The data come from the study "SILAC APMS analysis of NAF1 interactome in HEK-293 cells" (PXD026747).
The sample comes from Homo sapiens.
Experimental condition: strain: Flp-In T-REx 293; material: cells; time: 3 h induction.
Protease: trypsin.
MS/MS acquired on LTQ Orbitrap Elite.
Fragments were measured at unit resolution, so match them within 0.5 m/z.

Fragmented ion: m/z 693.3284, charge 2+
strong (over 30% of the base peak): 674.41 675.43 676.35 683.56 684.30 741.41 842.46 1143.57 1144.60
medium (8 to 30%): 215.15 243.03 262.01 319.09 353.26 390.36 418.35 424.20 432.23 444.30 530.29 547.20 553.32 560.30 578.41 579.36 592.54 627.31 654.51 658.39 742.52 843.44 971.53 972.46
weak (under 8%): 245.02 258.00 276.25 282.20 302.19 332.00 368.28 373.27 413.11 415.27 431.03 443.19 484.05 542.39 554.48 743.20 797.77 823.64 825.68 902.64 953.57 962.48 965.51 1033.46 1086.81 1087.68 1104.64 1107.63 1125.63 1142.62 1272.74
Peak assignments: y3 +ATR[+6.0201] at 353.26, y4 +A at 424.20, y5 +E at 553.32, y6 +T at 654.51, y7 +S at 741.41, y8 +T at 842.46, y9 +E at 971.53, y11 +GD at 1143.57, y12 +E at 1272.74, b2 +IE at 243.03, b4 +GD at 415.27, b9 at 962.48, b10 +A at 1033.46, b11 +A at 1104.64, y9-18 at 953.57, y11-18 at 1125.63, b6-18 at 627.31, a2 at 215.15, prec-18(2+) at 684.30, y5 isotope at 554.48, y7 isotope at 742.52, y8 isotope at 843.44, y9 isotope at 972.46, y11 isotope at 1144.60
First choice: IEGDETSTEAATR[+6.0201]
How sure: 0.99
Not ruled out: none found
Mods: a heavy SILAC label on R13; Chemical formula: C48[13C]6H90N16O26; Intensity explained: 46%; From protein: DNA-directed RNA polymerases I, II, and III subunit RPABC3 (POLR2H, P52434); Protein's organism: Homo sapiens; Observed mass: 1384.642 Da